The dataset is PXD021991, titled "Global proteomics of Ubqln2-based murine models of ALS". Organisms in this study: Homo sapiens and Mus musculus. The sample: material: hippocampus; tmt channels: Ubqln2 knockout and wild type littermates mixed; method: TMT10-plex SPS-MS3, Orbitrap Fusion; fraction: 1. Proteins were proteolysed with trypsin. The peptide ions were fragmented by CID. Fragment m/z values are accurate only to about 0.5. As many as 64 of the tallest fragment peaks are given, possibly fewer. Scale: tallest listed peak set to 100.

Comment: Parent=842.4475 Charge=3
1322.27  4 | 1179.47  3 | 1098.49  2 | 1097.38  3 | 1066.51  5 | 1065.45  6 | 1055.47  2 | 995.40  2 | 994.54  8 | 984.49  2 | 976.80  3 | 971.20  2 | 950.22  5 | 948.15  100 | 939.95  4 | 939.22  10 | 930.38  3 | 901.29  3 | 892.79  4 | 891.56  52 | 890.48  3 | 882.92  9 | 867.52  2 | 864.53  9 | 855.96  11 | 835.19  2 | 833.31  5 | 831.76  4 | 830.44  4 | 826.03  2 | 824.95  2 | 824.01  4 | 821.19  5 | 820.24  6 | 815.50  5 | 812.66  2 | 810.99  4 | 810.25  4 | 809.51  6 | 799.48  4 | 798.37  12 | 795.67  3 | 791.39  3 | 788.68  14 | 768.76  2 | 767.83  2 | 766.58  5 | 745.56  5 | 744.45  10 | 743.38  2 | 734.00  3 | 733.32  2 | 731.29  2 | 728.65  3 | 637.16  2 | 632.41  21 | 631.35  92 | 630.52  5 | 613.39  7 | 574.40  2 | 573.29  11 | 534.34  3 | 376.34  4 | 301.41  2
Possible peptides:
* [TMT6plex]-ASGQPQPVANC[Carbamidomethyl]QNEALPGTK[TMT6plex] [0.99]
Formula: C101[13C]8H179N29[15N]2O35S; Precursor mass error: +3.8 ppm; Intensity explained: 70%; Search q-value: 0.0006; Species: Mus musculus; Precursor neutral mass: 2524.321 Da; Residues the ladder does not order: A1-Q4, P5-Q6, P7-V8, A9-N13, G18-T19
Ions assigned: 376.34 -> y1, 534.34 -> y3, 631.35 -> y4, 744.45 -> y5, 815.50 -> y6, 766.58 -> y12^2+, 864.53 -> y14^2+, 573.29 -> b4, 798.37 -> b6, 994.54 -> b8, 791.39 -> b13^2+, 891.56 -> b15^2+, 948.15 -> b16^2+, 613.39 -> y4-H2O, 939.22 -> b16-H2O^2+, 882.92 -> b15-H2O^2+ or b15-NH3^2+, 574.40 -> b4 M+1, 632.41 -> y4 M+1, 745.56 -> y5 M+1, 799.48 -> b6 M+1, 995.40 -> b8 M+1